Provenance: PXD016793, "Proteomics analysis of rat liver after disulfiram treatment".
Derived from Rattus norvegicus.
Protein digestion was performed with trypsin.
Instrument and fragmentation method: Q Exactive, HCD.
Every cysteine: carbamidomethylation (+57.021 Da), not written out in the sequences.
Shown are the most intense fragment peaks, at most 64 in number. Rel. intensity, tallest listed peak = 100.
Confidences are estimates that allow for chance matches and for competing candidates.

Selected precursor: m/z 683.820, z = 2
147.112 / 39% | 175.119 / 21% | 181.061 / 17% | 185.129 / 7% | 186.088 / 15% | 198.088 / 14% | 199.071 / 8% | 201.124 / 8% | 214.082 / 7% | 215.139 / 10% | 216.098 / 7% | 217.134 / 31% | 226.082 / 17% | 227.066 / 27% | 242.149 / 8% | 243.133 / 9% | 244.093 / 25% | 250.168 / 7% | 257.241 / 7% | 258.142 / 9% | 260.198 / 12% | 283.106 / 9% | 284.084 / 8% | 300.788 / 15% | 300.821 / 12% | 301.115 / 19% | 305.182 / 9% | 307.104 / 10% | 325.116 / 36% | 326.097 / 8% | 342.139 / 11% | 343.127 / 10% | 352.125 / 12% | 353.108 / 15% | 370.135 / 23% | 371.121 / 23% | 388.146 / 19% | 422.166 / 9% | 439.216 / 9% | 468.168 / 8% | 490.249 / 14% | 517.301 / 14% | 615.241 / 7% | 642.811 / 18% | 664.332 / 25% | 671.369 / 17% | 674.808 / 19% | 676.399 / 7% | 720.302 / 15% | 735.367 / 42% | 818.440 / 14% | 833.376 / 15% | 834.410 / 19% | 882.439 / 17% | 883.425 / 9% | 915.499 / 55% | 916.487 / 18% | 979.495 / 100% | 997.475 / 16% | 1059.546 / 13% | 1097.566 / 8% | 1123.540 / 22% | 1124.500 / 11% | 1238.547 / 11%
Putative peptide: QDGSPFAM[+15.9949]EQIK - 0.99
Mods: oxidation on M8; Monoisotopic mass: 1365.6235 Da; Explained intensity: 57%; Bond coverage: 9 of 11; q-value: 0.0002; Protein match: 3-hydroxyisobutyryl-CoA hydrolase, mitochondrial (Hibch, Q5XIE6); Location: 285-296; Protein's organism: Rattus norvegicus; Precursor neutral mass: 1365.625 Da; Stretches of unproven order: Q1-D2, E9-Q10
Fragment ions: {"y1": 147.112, "a2": 216.098, "b2-H2O": 226.082, "b2-NH3": 227.066, "QI internal": 242.149, "b2": 244.093, "y2": 260.198, "b3-H2O": 283.106, "b3-NH3": 284.084, "b3": 301.115, "b4-H2O": 370.135, "b4-NH3": 371.121, "b4": 388.146, "b5-NH3": 468.168, "y8^2": 490.249, "y4": 517.301, "b6-NH3": 615.241, "y5": 664.332, "y6-CH4SO": 671.369, "prec-H2O^2": 674.808, "PFAM[+15.9949]EQ internal": 720.302, "y6": 735.367, "y7-CH4SO": 818.440, "y7": 882.439, "y8-CH4SO": 915.499, "y8": 979.495, "y10-CH4SO": 1059.546, "y10": 1123.540}